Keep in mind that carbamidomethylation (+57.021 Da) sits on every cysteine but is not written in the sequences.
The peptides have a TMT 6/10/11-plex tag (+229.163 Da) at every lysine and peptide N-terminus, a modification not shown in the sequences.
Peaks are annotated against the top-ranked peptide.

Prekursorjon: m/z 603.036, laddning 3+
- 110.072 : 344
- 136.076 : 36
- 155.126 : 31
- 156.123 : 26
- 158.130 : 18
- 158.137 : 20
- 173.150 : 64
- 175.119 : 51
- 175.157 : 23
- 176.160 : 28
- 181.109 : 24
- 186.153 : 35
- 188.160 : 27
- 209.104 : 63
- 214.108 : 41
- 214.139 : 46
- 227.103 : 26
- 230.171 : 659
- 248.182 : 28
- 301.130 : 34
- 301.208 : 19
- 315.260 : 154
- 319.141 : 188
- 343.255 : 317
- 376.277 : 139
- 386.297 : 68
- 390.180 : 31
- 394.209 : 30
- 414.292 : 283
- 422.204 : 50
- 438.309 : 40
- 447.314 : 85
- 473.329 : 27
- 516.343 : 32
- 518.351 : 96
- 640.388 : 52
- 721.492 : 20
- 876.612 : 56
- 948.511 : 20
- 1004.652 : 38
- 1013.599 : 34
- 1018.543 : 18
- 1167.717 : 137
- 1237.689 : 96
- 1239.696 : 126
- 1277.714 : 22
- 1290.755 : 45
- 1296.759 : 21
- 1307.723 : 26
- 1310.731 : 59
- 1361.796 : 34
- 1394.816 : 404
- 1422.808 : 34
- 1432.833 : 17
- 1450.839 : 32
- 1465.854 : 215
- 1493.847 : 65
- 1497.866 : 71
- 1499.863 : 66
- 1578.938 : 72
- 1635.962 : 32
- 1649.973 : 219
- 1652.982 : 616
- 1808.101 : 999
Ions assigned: 376.277 is y1, 447.314 is y2, 518.351 is y3, 438.309 is y4++, 1004.652 is y5, 1167.717 is y6, 1296.759 is y7, 343.255 is b1, 414.292 is b2, 640.388 is b4, 315.260 is a1, 386.297 is a2, 136.076 is imm(Y), 230.171 is whole tag
Possible sequences:
#1 LAPEYEKAAK 99%
Modified residues: only the fixed ones
Monoisotopic mass: 1806.0860 Da
Matched intensity: 31%
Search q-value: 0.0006
Protein: Protein disulfide-isomerase A4 (PDIA4, P13667)
Location: 212-221
Taxon: Homo sapiens

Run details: The biological material was derived from Homo sapiens. Experimental condition: strain: iPSC line with NKX2-1 GFP and SFTPC tdTomato reporters; material: iPSC-derived alveolar epithelial type 2 cells; genotype: doxycycline-inducible KRAS G12D in AAVS1; extract: whole proteome; tmt mix: doxycycline vs vehicle. Digestion of the proteins employed trypsin. The mass spectrometer used for acquisition was Q Exactive HF-X. Charge deconvolution was applied to those fragments whose charge was readable.